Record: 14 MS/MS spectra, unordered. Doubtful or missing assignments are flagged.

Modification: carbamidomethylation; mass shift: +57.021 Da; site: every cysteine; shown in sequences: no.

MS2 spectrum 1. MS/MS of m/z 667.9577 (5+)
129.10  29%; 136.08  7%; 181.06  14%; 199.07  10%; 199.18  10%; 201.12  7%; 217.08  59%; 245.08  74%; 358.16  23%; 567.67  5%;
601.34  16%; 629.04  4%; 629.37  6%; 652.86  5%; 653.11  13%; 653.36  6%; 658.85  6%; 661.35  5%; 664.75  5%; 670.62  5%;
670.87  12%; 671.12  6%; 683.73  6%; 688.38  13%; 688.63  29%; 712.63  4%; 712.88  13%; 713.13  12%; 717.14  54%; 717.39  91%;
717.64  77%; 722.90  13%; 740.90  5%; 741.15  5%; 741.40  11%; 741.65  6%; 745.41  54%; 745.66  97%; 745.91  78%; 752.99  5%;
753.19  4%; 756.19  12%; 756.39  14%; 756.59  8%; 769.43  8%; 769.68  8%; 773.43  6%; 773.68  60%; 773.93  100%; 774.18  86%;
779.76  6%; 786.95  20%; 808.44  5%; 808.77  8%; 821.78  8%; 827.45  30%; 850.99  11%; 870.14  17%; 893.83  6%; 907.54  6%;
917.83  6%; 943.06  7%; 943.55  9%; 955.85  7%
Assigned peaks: 601.34 (y10 2+) | 658.85 (y11 2+ +D) | 722.90 (y12 2+ +K) | 786.95 (y13 2+ +K) | 850.99 (y14 2+ +K) | 567.67 (y14 3+) | 907.54 (y15 2+ +I) | 943.06 (y16 2+ +A) | 629.04 (y16 3+) | 808.44 (y21 3+) | 827.45 (y22 3+ +G) | 870.14 (y23 3+ +K) | 893.83 (y24 3+ +A) | 955.85 (y26 3+ +N[Deamidated]A) | 245.08 (b2 +DE) | 358.16 (b3 +L) | 217.08 (a2) | 136.08 (imm. Y) | 629.37 (y16 3+ M+1) | 943.55 (y16 2+ M+1)
Best candidate: DELIN[Deamidated]AAKGSSNSYAIKKKDELERVAKSNR, unlikely, 35% or DELINAAKGSSN[Deamidated]SYAIKKKDELERVAKSNR, unlikely, 30% or DELINAAKGSSNSYAIKKKDELERVAKSNR at M+1, unlikely, 15%

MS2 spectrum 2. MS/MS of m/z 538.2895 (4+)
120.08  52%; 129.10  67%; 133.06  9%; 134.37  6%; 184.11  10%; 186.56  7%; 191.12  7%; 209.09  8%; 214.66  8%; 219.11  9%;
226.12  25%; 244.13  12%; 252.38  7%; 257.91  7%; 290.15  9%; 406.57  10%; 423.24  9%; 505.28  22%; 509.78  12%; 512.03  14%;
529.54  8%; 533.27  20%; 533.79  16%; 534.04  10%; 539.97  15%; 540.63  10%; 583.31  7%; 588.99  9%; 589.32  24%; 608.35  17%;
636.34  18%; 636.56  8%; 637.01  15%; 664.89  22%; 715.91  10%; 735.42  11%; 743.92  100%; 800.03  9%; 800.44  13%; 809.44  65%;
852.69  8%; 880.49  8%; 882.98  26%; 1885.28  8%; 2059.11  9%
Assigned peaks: 608.35 (y10 2+) | 664.89 (y11 2+ +L) | 743.92 (y13 2+ +GT) | 809.44 (y14 2+ +M) | 539.97 (y14 3+) | 882.98 (y15 2+ +F) | 588.99 (y15 3+) | 636.34 (y17 3+ +AA) | 244.13 (b2 +DK) | 533.27 (b5 +AAF) | 735.42 (y13-NH3 2+) | 800.44 (y14-H2O 2+) | 226.12 (b2-H2O) | 505.28 (a5) | 533.79 (parent-H2O 4+) | 534.04 (parent-NH3 4+) | 191.12 (internal AF-CO) | 219.11 (internal AF) | 290.15 (internal AAF) | 120.08 (imm. F)
Best candidate: DKAAFMGTLKKDRIREEAA, probable, 90%

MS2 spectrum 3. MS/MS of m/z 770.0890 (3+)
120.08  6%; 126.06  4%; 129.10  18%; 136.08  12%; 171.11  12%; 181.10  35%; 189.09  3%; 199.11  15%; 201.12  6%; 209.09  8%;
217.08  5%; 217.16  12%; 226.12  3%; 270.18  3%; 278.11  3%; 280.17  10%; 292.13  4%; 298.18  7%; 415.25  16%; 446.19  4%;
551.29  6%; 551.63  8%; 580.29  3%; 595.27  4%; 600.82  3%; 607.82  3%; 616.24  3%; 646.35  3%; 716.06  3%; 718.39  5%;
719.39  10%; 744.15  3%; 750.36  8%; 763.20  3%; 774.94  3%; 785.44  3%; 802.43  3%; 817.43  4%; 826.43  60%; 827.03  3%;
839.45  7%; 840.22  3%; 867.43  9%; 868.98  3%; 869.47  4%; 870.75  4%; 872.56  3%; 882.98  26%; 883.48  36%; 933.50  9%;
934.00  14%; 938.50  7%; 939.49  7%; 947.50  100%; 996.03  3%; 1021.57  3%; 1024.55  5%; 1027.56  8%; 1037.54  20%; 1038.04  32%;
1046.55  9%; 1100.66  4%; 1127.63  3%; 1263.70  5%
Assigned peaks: 217.16 (y2 +VV) | 415.25 (y4 +PT) | 217.08 (b2 +SE) | 446.19 (b5 +TGA) | 867.43 (b9) | 719.39 (b14 2+) | 826.43 (b16 2+ +VD) | 882.98 (b17 2+ +L) | 947.50 (b18 2+ +E) | 996.03 (b19 2+ +P) | 1046.55 (b20 2+ +T) | 750.36 (b8-H2O) | 817.43 (b16-H2O 2+) | 1037.54 (b20-H2O 2+) | 1038.04 (b20-NH3 2+) | 189.09 (a2) | 171.11 (internal AV) | 181.10 (internal PT-H2O) | 199.11 (internal PT) | 201.12 (internal TV) | 280.17 (internal PTV-H2O) | 298.18 (internal PTV) | 120.08 (imm. F) | 883.48 (b17 2+ M+1)
Best candidate: SETGAGKHVPRAVFVDLEPTVV, probable, 90%

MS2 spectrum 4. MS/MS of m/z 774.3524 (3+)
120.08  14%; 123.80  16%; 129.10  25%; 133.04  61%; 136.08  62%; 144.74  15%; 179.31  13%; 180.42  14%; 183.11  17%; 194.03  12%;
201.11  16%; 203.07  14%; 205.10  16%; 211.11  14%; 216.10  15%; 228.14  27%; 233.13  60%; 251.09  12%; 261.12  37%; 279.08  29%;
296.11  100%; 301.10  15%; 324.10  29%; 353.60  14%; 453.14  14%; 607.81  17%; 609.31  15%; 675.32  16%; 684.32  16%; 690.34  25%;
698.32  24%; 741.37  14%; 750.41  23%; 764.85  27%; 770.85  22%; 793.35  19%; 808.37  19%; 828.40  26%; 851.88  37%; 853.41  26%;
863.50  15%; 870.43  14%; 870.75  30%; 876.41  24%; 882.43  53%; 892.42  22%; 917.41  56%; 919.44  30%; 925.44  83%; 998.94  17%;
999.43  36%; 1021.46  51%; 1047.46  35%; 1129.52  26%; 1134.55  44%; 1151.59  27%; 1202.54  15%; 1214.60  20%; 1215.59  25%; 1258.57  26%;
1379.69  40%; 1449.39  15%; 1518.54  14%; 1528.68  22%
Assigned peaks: 892.42 (y7) | 1021.46 (y8 +E) | 1134.55 (y9 +I) | 808.37 (y13 2+) | 851.88 (y14 2+ +S) | 917.41 (y15 2+ +M) | 998.94 (y16 2+ +Y) | 1047.46 (y17 2+ +P) | 228.14 (b2 +IN) | 793.35 (b7) | 1528.68 (b13) | 764.85 (b13 2+) | 211.11 (b2-NH3) | 133.04 (imm. C(cam)) | 136.08 (imm. Y)
Best candidate: INPYMSSPCHIEVCLSERE, confident, 99%

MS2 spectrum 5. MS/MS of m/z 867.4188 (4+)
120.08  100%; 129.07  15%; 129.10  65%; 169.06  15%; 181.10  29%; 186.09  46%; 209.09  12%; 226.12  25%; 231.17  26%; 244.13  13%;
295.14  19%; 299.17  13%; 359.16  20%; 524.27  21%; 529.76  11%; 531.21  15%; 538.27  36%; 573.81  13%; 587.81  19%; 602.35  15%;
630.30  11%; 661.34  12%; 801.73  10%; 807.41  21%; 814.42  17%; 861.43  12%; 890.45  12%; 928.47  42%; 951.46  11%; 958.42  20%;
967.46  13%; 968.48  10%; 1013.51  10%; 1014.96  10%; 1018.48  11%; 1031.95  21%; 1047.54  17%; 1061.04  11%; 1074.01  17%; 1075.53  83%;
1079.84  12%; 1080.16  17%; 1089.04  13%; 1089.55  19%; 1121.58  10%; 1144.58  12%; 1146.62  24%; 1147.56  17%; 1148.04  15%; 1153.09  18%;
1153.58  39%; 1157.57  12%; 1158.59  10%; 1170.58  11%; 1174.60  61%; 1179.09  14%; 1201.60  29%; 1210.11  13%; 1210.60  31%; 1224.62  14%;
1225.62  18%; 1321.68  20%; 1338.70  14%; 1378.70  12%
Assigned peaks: 231.17 (y2 +LV) | 1018.48 (y9) | 186.09 (b2 +GQ) | 299.17 (b3 +L) | 602.35 (b5 +FR) | 814.42 (b7 +PD) | 928.47 (b8 +N) | 1075.53 (b9 +F) | 538.27 (b9 2+) | 1174.60 (b10 +V) | 587.81 (b10 2+) | 1321.68 (b11 +F) | 661.34 (b11 2+) | 1378.70 (b12 +G) | 861.43 (b16 2+) | 169.06 (b2-NH3) | 529.76 (b9-NH3 2+) | 1157.57 (b10-NH3) | 1047.54 (a9) | 129.07 (internal GA) | 359.16 (internal TEGA) | 120.08 (imm. F)
Best candidate: GQLFRPDNFVFGQSGAGNNWAKGHYTEGAELV, possible, 45% or GQIFRPDNFVFGQSGAGNNWAKGHYTEGAELV, possible, 45%
Leucine and isoleucine cannot be told apart here.

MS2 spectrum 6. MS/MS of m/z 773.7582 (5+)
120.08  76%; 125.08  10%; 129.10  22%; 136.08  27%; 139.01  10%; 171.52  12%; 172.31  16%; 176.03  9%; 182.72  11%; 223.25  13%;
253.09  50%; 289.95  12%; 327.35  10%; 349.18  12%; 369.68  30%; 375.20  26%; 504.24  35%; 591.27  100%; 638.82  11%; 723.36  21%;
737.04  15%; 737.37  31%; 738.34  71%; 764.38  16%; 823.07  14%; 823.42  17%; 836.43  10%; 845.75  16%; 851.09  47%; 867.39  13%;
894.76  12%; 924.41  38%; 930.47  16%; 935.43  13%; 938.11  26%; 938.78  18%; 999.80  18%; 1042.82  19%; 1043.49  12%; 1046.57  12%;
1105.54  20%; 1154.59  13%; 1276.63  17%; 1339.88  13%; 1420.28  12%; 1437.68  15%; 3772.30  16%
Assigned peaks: 375.20 (y3 +ARE) | 504.24 (y4 +E) | 591.27 (y5 +S) | 738.34 (y6 +F) | 369.68 (y6 2+) | 867.39 (y7 +E) | 924.41 (y8 +G) | 938.78 (y24 3+) | 253.09 (b2 +DH) | 930.47 (b15 2+) | 737.04 (b17 3+ +WY) | 1154.59 (b18 2+ +V) | 851.09 (b21 3+ +GEG) | 894.76 (b22 3+ +M) | 999.80 (b25 3+ +EEG) | 1042.82 (b26 3+ +E) | 120.08 (imm. F) | 136.08 (imm. Y) | 737.37 (b17 3+ M+1)
Best candidate: DHKFDLMYAKRAFVHWYVGEGMEEGEFSEARE at M+1, probable, 90%

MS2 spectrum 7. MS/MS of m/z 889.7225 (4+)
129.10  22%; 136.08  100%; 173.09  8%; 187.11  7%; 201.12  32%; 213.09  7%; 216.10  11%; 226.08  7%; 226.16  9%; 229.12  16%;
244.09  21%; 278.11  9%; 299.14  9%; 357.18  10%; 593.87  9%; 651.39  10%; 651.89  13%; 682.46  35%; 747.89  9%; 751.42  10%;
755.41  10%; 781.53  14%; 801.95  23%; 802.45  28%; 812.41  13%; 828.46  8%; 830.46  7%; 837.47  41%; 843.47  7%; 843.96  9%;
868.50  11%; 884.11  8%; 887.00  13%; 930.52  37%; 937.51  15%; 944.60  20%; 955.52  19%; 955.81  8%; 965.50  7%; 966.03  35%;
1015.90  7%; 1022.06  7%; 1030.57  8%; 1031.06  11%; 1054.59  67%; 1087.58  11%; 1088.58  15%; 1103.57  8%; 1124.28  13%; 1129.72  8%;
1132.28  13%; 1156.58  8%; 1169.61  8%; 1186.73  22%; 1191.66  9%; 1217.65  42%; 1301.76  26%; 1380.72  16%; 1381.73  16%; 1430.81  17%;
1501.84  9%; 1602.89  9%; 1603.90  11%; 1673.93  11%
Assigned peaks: 682.46 (y6) | 781.53 (y7 +V) | 944.60 (y8 +Y) | 1129.72 (y10 +GK) | 1186.73 (y11 +G) | 593.87 (y11 2+) | 1301.76 (y12 +N[Deamidated]) | 651.39 (y12 2+) | 1430.81 (y13 +E) | 1501.84 (y14 +A) | 751.42 (y14 2+) | 1602.89 (y15 +T) | 801.95 (y15 2+) | 1673.93 (y16 +A) | 837.47 (y16 2+) | 887.00 (y17 2+ +V) | 930.52 (y18 2+ +S) | 966.03 (y19 2+ +A) | 1087.58 (y21 2+ +NE) | 229.12 (b2 +DL) | 357.18 (b3 +Q) | 755.41 (b6 +LER) | 868.50 (b7 +I) | 955.52 (b8 +S) | 1054.59 (b9 +V) | 1217.65 (b10 +Y) | 1380.72 (b11 +Y) | 747.89 (b12 2+ +N) | 812.41 (b13 2+ +E) | 828.46 (y16-H2O 2+) | 937.51 (b8-H2O) | 201.12 (a2) | 173.09 (internal AT) | 187.11 (internal SV) | 216.10 (internal NE-CO) | 226.08 (internal NE-H2O) | 244.09 (internal NE) | 278.11 (internal YN) | 136.08 (imm. Y) | 651.89 (y12 2+ M+1) | 802.45 (y15 2+ M+1) | 1381.73 (b11 M+1) | 1603.90 (y15 M+1)
Best candidate: DLQLERISVYYNEASVATAEN[Deamidated]GGKYVPRAILL at M+2, probable, 90%

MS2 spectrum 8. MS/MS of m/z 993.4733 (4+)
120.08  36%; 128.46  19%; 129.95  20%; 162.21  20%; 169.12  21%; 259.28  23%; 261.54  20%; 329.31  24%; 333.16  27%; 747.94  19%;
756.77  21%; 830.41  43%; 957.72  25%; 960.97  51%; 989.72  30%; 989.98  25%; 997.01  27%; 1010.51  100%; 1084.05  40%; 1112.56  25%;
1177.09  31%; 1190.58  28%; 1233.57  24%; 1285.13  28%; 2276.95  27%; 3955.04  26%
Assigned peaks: 1233.57 (y11) | 830.41 (b15 2+) | 960.97 (b17 2+ +NF) | 1010.51 (b18 2+ +V) | 1084.05 (b19 2+ +F) | 1112.56 (b20 2+ +G) | 333.16 (internal FGQ) | 120.08 (imm. F)
Best candidate: DSVRSGPFGQIFRPDNFVFGQSGAGNNWAKGHYTEGA, possible, 60%

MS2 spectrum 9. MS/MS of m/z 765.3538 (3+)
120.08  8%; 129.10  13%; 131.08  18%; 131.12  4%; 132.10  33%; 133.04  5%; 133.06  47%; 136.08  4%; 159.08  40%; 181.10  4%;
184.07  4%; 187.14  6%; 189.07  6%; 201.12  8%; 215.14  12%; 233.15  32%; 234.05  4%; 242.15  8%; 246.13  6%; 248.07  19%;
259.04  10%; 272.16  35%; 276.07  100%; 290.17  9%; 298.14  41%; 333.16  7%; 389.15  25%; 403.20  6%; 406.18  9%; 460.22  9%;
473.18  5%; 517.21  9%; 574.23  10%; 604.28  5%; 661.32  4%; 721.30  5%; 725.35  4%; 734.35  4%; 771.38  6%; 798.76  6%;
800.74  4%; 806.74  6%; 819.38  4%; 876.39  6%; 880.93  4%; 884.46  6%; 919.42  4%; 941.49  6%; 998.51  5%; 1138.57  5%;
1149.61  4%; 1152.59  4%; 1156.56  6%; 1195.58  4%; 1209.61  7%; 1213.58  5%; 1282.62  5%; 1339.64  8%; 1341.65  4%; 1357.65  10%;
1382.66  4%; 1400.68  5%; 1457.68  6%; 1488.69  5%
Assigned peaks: 132.10 (y1 +L) | 233.15 (y2 +T) | 290.17 (y3 +G) | 276.07 (b2 +DC) | 389.15 (b3 +L) | 517.21 (b4 +Q) | 574.23 (b5 +G) | 721.30 (b6 +F) | 1457.68 (b13) | 215.14 (y2-H2O) | 272.16 (y3-H2O) | 403.20 (y4-H2O) | 460.22 (y5-H2O) | 604.28 (y7-H2O) | 876.39 (y11-H2O) | 1382.66 (b12-H2O) | 248.07 (a2) | 131.08 (internal GT-CO) | 159.08 (internal GT) | 189.07 (internal GM) | 201.12 (internal SL) | 242.15 (internal LQ) | 333.16 (internal QGF) | 120.08 (imm. F) | 133.04 (imm. C(cam))
Best candidate: DCLQGFQLTHSLGGGTGSGMGTL, probable, 90%

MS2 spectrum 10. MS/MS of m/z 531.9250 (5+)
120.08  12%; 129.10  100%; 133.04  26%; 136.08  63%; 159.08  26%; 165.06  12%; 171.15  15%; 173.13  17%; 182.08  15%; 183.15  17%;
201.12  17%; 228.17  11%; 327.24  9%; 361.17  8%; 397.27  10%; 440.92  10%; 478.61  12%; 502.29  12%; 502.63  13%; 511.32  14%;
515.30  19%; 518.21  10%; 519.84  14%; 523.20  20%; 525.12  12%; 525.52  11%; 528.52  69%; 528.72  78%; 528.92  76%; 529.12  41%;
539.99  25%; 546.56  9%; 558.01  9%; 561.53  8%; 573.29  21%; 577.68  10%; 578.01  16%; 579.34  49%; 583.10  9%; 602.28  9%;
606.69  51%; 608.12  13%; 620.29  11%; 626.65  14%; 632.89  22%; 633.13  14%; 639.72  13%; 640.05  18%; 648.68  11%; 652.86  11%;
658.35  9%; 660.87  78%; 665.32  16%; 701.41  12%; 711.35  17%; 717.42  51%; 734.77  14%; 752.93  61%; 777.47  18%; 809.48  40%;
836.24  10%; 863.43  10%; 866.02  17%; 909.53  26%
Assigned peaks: 579.34 (y9 2+) | 660.87 (y10 2+ +Y) | 440.92 (y10 3+) | 717.42 (y11 2+ +L) | 478.61 (y11 3+) | 752.93 (y12 2+ +A) | 502.29 (y12 3+) | 809.48 (y13 2+ +L) | 539.99 (y13 3+) | 866.02 (y14 2+ +L) | 577.68 (y14 3+) | 909.53 (y15 2+ +S) | 606.69 (y15 3+) | 639.72 (y16 3+ +V) | 701.41 (y18 3+ +AN) | 228.17 (b2 +KV) | 327.24 (b3 +V) | 519.84 (b10 2+) | 511.32 (b10-NH3 2+) | 528.52 (parent-NH3 5+) | 173.13 (internal SL-CO) | 201.12 (internal SL) | 136.08 (imm. Y) | 502.63 (y12 3+ M+1) | 528.72 (parent-NH3 5+ M+1) | 528.92 (parent-NH3 5+ M+2) | 529.12 (parent-NH3 5+ M+3) | 578.01 (y14 3+ M+1) | 640.05 (y16 3+ M+1)
Best candidate: KVVKVANVSLLALYKEKKERPRS, confident, 99%

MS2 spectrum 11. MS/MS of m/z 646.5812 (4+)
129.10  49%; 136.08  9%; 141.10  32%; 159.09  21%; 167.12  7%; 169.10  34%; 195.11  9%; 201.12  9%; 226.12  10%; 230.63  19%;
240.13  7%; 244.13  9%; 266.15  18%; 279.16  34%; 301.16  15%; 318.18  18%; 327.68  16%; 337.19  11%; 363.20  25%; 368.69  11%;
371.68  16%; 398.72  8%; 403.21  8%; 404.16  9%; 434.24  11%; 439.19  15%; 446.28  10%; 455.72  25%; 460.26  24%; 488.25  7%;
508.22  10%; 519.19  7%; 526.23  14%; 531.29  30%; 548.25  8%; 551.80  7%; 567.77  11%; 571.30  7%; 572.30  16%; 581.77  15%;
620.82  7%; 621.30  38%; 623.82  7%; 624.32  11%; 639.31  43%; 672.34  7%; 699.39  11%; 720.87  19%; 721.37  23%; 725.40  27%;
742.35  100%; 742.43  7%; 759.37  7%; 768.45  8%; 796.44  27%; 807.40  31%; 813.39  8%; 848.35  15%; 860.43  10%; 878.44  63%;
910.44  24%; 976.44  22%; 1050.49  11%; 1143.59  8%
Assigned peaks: 548.25 (y5) | 742.35 (y7 +PP) | 371.68 (y7 2+) | 813.39 (y8 +A) | 910.44 (y9 +P) | 455.72 (y9 2+) | 623.82 (y13 2+) | 672.34 (y14 2+ +P) | 720.87 (y15 2+ +P) | 571.30 (y24 4+) | 439.19 (b4) | 526.23 (b5 +S) | 639.31 (b6 +L) | 368.69 (b7 2+ +P) | 807.40 (b8 +A) | 878.44 (b9 +A) | 488.25 (b10 2+ +P) | 1143.59 (b12 +PA) | 572.30 (b12 2+) | 620.82 (b13 2+ +P) | 508.22 (b5-H2O) | 621.30 (b6-H2O) | 860.43 (b9-H2O) | 141.10 (internal PA-CO) | 167.12 (internal PP-CO) | 169.10 (internal PA) | 195.11 (internal PP) | 201.12 (internal SL) | 240.13 (internal PAA) | 266.15 (internal APP) | 337.19 (internal PAAP) | 363.20 (internal PPAP) | 403.21 (internal APPH) | 434.24 (internal PAAPP) | 460.26 (internal PPAPP) | 531.29 (internal PPPPAA) | 136.08 (imm. Y) | 721.37 (y15 2+ M+1)
Best candidate: DSVHSLPAAPPAPPPPAAPAPPHASYA, confident, 99%

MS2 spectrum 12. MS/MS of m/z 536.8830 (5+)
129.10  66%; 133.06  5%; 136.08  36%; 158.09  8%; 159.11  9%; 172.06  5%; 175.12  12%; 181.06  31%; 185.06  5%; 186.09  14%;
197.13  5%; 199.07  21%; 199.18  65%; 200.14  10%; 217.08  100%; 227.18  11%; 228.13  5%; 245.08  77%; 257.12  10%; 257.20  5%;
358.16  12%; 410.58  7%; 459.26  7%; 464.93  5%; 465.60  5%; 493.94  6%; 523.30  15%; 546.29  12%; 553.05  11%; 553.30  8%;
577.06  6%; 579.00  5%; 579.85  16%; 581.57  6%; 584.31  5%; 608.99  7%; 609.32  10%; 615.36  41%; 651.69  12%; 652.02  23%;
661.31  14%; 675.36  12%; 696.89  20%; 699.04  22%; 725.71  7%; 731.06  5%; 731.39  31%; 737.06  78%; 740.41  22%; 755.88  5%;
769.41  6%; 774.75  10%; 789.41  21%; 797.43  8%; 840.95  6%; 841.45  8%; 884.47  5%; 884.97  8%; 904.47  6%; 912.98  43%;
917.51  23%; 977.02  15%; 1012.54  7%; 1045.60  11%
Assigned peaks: 175.12 (y1 +R) | 546.29 (y4 +ELE) | 661.31 (y5 +D) | 789.41 (y6 +K) | 917.51 (y7 +K) | 459.26 (y7 2+) | 1045.60 (y8 +K) | 523.30 (y8 2+) | 579.85 (y9 2+ +I) | 615.36 (y10 2+ +A) | 410.58 (y10 3+) | 696.89 (y11 2+ +Y) | 464.93 (y11 3+) | 740.41 (y12 2+ +S) | 493.94 (y12 3+) | 797.43 (y13 2+ +N) | 840.95 (y14 2+ +S) | 884.47 (y15 2+ +S) | 912.98 (y16 2+ +G) | 608.99 (y16 3+) | 977.02 (y17 2+ +K) | 651.69 (y17 3+) | 1012.54 (y18 2+ +A) | 675.36 (y18 3+) | 699.04 (y19 3+ +A) | 737.06 (y20 3+ +N) | 774.75 (y21 3+ +I) | 245.08 (b2 +DE) | 358.16 (b3 +L) | 158.09 (y1-NH3) | 904.47 (y16-NH3 2+) | 217.08 (a2) | 186.09 (internal NA) | 199.18 (internal LI-CO) | 200.14 (internal AK) | 227.18 (internal LI) | 228.13 (internal IN) | 257.12 (internal NAA) | 257.20 (internal KK) | 136.08 (imm. Y) | 609.32 (y16 3+ M+1) | 652.02 (y17 3+ M+1) | 841.45 (y14 2+ M+1) | 884.97 (y15 2+ M+1)
Best candidate: DELINAAKGSSNSYAIKKKDELER at M+1, possible, 50% or DELIN[Deamidated]AAKGSSNSYAIKKKDELER, possible, 50%
Either deamidation, or the instrument picked a heavier isotope.

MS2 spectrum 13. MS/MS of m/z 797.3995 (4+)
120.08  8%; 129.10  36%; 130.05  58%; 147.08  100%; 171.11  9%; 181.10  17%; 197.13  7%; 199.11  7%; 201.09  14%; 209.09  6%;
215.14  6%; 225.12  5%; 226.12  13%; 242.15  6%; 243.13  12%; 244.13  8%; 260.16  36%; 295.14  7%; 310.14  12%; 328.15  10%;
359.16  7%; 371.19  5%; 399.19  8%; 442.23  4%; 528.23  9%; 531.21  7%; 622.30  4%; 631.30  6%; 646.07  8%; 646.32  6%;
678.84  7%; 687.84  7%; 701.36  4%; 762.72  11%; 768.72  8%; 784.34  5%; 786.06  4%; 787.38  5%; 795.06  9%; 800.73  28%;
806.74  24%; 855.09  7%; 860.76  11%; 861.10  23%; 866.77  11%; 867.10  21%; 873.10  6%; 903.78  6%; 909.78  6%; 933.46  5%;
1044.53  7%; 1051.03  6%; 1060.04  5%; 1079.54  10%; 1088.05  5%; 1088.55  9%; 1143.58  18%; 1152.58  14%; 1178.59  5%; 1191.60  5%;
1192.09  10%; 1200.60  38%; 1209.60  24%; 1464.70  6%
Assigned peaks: nothing assigned
Best candidate: not identified

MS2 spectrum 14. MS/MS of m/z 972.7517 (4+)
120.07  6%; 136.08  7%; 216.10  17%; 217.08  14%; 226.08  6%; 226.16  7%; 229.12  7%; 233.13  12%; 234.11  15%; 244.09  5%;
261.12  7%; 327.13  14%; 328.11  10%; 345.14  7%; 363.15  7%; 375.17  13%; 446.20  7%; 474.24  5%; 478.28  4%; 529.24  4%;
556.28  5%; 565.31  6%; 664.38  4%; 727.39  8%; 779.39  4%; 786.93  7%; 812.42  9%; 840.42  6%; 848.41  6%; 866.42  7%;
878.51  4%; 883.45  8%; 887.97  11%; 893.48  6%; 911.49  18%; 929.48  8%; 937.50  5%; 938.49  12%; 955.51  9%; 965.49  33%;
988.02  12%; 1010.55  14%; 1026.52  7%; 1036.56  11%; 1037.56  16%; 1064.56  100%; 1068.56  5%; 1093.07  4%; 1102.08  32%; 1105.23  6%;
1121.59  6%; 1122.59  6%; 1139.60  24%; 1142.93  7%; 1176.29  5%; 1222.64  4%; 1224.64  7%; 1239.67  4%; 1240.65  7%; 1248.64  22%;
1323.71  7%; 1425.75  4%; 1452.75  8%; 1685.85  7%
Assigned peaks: 120.07 (y1 +T) | 234.11 (y2 +N) | 363.15 (y3 +E) | 840.42 (y7) | 1026.52 (y9 +SV) | 1139.60 (y10 +L) | 1240.65 (y11 +T) | 1425.75 (y13 +NA) | 1685.85 (y15 +PY) | 779.39 (b6) | 866.42 (b7 +S) | 965.49 (b8 +V) | 1064.56 (b9 +V) | 1248.64 (b11 +PS) | 786.93 (b14 2+ +PKV) | 887.97 (b16 2+ +SD) | 938.49 (b17 2+ +T) | 988.02 (b18 2+ +V) | 1037.56 (b19 2+ +V) | 1102.08 (b20 2+ +E) | 883.45 (b24 3+) | 1105.23 (b30 3+) | 1142.93 (b31 3+ +L) | 216.10 (y2-H2O) | 217.08 (y2-NH3) | 345.14 (y3-H2O) | 1121.59 (y10-H2O) | 1122.59 (y10-NH3) | 1222.64 (y11-H2O) | 848.41 (b7-H2O) | 474.24 (b8-H2O 2+) | 929.48 (b17-H2O 2+) | 1093.07 (b20-H2O 2+) | 937.50 (a8) | 1036.56 (a9) | 226.08 (internal EN-H2O) | 226.16 (internal PK) | 229.12 (internal VE) | 233.13 (internal PY-CO) | 244.09 (internal EN) | 261.12 (internal PY) | 375.17 (internal PYN) | 446.20 (internal PYNA) | 478.28 (internal VHQL) | 136.08 (imm. Y)
Best candidate: RIMNTYSVVPSPKVSDTVVEPYNATLSVHQLVENT, confident, 99%

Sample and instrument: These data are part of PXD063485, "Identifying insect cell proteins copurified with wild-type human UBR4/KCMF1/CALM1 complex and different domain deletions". The sample material stems from Trichoplusia ni. Sample conditions: strain: High Five cells; material: purified recombinant human UBR4/KCMF1/CALM1 complex with copurified insect proteins; extract: HisTrap affinity and size-exclusion purification. Digestion was done with Asp-N. Peptides were fragmented with HCD and the spectra were recorded on Orbitrap Exploris 480.